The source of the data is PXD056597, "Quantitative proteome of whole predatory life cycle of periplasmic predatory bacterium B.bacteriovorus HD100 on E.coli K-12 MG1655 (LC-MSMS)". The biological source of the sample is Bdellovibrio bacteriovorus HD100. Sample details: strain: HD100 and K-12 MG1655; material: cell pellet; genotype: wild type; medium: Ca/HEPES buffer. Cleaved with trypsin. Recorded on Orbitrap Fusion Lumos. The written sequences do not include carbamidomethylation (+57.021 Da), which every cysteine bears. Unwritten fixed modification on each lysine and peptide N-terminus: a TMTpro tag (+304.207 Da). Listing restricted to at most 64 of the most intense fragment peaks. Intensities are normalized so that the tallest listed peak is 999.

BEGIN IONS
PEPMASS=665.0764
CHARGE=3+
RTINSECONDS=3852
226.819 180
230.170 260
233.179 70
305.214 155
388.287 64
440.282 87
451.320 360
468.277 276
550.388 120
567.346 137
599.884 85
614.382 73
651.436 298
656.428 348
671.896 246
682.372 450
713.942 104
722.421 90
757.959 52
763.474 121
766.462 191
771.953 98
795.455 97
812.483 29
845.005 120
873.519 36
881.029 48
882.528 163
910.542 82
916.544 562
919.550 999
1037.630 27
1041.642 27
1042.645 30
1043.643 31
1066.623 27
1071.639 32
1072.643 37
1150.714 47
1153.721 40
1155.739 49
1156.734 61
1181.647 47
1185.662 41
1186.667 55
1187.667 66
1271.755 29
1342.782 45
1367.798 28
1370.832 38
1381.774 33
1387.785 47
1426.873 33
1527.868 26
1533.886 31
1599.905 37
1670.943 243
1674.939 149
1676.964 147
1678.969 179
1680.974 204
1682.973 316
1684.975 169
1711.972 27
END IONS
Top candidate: YVDIKDTVK - 0.99
Chemical formula: C73[13C]21H156N14[15N]6O25
Mass error: -0.2 ppm
Matched intensity: 41%
Bond coverage: 8 of 8
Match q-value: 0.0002
Protein: ATP synthase subunit beta (atpD, Q6MGM7)
Location: 424-432
Protein's organism: Bdellovibrio bacteriovorus
Interpreted peaks: 451.32 [y(1)], 550.39 [y(2)], 651.44 [y(3)], 766.46 [y(4)], 599.88 [y(5)++], 656.43 [y(6)++], 1426.87 [y(7)], 713.94 [y(7)++], 763.47 [y(8)++], 468.28 [b(1)], 567.35 [b(2)], 682.37 [b(3)], 795.46 [b(4)], 614.38 [b(5)++], 1342.78 [b(6)], 671.90 [b(6)++], 722.42 [b(7)++], 771.95 [b(8)++], 440.28 [a(1)], 305.21 [intact tag]